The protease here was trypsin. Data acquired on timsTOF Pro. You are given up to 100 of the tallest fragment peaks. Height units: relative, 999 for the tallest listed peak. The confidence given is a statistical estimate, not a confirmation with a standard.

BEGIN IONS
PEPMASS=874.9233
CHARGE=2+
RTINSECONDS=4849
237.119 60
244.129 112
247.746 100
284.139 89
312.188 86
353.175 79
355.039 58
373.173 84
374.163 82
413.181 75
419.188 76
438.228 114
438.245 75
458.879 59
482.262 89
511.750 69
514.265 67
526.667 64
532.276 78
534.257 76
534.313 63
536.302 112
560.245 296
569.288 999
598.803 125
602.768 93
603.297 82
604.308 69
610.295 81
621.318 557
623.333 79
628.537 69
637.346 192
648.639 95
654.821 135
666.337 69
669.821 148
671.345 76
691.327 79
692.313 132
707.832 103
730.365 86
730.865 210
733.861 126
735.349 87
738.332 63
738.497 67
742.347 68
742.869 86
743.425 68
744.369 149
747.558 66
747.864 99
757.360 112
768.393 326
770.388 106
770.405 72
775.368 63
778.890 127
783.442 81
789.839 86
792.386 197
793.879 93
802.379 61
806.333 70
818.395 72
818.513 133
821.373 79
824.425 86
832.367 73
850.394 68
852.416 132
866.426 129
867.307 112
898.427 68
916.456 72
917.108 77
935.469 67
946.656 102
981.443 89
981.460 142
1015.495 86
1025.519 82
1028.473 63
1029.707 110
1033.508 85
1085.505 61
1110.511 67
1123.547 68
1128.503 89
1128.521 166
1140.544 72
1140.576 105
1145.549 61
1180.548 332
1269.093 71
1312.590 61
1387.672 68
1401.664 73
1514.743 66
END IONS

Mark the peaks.
237.119  y2+
621.318  y6+
768.393  y7+
1180.548  y10+
244.129  b2+
373.173  b3+
569.288  b5+
666.337  b6+
852.416  b7+
981.460  b8+
1128.521  b9+
1312.590  b11+
792.386  b14++
603.297  y6-H2O+
1110.511  b9-H2O+
691.327  b12-H2O++
747.864  b13-H2O++
824.425  a7+
866.426  parent-NH3++
413.181  PWE internal
419.188  FPSS internal
560.245  PWEF internal

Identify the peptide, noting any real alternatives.
DKEPVPWEFPSSLAF
Conf.: 99%

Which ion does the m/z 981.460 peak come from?
The ion at m/z 981.460 is b8+, corresponding to the first 8 residues (DKEPVPWE), charge 1+.

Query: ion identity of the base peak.
The peak at m/z 569.288 comes from b5+, that is, the first 5 residues (DKEPV), charge 1+.

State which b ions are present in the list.
b2, b3, b5, b6, b7, b8, b9, b11 and b14.

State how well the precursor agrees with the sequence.
Against the calculated m/z of 874.9301, the error is -7.8 ppm.